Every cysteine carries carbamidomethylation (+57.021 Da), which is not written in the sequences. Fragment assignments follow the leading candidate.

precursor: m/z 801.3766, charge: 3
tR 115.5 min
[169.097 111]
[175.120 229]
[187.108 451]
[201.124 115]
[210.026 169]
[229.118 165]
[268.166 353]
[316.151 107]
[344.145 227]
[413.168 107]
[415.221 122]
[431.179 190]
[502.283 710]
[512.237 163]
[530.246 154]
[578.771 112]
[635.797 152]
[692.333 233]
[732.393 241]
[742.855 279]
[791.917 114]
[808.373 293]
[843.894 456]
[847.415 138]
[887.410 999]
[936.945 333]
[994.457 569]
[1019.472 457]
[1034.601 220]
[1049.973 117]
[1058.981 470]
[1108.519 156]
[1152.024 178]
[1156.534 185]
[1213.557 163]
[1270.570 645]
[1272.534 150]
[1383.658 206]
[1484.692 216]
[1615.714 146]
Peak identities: 175.12 y1+ +R | 502.28 y4+ +PMV | 732.39 y6+ +MV | 847.42 y7+ +D | 1156.53 y10+ +HGD | 578.77 y10++ | 1213.56 y11+ +G | 1270.57 y12+ +G | 635.80 y12++ | 1484.69 y14+ +TL | 742.86 y14++ | 808.37 y15++ +M | 843.89 y16++ +A | 887.41 y17++ +S | 936.95 y18++ +V | 994.46 y19++ +D | 1058.98 y20++ +E | 1108.52 y21++ +V | 1152.02 y22++ +S | 187.11 b2+ +VS | 415.22 b4+ +VE | 530.25 b5+ +D | 1019.47 b10+ | 1383.66 b14+ | 692.33 b14++ | 1049.97 y20-H2O++ | 169.10 b2-H2O+ | 268.17 b3-H2O+ | 512.24 b5-H2O+ | 201.12 internal-VE-CO | 229.12 internal-VE | 316.15 internal-SVE | 344.15 internal-VED | 431.18 internal-SVED
ID: VSVEDVSAMTLGGHGDDMVPMVR
Confidence: 99%
Molecular formula: C99H164N28O35S3
Calculated monoisotopic mass: 2401.1076 Da
Backbone bonds with an ion: 18 of 22
Residues the ladder does not order: G15-D16, M18-V19, P20-V22

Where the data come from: The peptides come from proteins digested with trypsin. Mass spectrometer used: Q Exactive.